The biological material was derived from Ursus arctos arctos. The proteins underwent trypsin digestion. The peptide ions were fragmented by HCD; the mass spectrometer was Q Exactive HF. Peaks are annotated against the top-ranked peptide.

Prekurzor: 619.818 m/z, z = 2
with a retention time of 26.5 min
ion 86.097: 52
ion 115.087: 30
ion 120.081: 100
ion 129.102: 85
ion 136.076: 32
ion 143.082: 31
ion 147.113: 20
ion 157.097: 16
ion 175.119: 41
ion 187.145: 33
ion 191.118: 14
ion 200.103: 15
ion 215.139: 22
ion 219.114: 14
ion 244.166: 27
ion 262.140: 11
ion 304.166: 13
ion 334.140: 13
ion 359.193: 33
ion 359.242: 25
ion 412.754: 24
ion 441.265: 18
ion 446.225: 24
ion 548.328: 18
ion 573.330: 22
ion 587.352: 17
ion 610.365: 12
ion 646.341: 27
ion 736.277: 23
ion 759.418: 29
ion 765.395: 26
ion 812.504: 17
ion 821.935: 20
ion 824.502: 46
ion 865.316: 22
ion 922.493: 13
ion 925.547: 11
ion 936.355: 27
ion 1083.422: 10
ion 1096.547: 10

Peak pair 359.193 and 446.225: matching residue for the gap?
gap=87.032; residue=serine (S); residue mass=87.032

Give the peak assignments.
147.11: y1 +K, 262.14: y2 +D, 359.19: y3 +P, 446.23: y4 +S, 646.34: y6 +SL, 759.42: y7 +L, 922.49: y8 +Y, 1096.55: y10 +SS, 143.08: b2 +AA, 129.10: y1-H2O, 115.09: a2, 86.10: imm(L/I), 136.08: imm(Y)

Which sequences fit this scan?
AASSYLSLSPDK
Posterior probability: 99%

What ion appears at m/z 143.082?
The peak at m/z 143.082 is the ion b2, which here means the first 2 residues (AA), charge 1+.

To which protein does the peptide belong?
Ig-like domain-containing protein (A0A452QA21, Ursus americanus), residues 76 to 87; the same sequence is also encoded elsewhere (other genes: 7).

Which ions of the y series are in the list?
y1, y2, y3, y4, y6, y7, y8 and y10.

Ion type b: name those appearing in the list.
b2.